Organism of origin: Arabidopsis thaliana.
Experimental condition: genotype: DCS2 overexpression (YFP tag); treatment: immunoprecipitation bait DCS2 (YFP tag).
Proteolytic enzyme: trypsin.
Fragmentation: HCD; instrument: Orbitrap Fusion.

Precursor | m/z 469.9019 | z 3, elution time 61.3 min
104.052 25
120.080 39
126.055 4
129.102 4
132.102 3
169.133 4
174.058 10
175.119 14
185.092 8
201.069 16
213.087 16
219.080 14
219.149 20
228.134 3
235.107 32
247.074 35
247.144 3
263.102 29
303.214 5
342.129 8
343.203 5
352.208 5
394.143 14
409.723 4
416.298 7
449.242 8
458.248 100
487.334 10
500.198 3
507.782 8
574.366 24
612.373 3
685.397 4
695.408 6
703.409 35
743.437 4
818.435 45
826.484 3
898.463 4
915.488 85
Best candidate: unidentified
Observed mass: 1406.684 Da